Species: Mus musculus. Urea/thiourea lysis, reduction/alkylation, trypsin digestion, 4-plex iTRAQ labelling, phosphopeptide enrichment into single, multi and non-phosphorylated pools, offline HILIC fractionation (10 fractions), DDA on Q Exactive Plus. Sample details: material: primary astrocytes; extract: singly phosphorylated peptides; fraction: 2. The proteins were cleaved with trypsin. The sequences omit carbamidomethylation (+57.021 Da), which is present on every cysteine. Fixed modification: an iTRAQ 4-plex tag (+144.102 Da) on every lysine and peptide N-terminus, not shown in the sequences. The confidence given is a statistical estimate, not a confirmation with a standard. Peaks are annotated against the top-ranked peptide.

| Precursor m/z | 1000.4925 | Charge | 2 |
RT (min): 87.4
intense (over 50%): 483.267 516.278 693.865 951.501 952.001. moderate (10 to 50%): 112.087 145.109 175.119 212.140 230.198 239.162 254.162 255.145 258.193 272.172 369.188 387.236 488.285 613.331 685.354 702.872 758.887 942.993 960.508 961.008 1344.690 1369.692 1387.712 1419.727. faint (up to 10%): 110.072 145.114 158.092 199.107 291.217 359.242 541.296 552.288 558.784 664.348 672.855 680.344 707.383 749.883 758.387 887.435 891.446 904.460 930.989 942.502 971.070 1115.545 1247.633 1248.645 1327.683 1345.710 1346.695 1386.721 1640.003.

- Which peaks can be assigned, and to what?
  parent-98^2 isotope = 952.00, y4 = 483.27, parent-98^2 = 951.50, y12-98^2 = 693.87, b3 = 516.28, y2 = 272.17, cleaved tag = 145.11, y1 = 175.12, b2 = 387.24, b1 = 258.19, y2-17 = 255.15, a1 = 230.20, b4 = 613.33, y13-98^2 isotope = 758.89, a3 = 488.29, Imm-R-17 = 112.09, b11-98 = 1419.73, y3-17 = 369.19, y2-18 = 254.16, y5-98 = 552.29, y13-98^2 = 758.39, y12-98 = 1386.72, a2 = 359.24, y6-98 = 680.34, int PPELNR = 707.38, y1-17 = 158.09

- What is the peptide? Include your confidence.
  LEEPPELNRQS[Phospho]PNPR, 99%

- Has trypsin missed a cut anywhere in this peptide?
  1, C-terminal to R9.

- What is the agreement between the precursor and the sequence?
  Taking 1000.4896 as the calculated m/z, the error equals +2.9 ppm.

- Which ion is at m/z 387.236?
  Ion b2 is the peak at m/z 387.236: the first 2 residues (LE), charge 1+.

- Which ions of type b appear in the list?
  b1, b2, b3 and b4.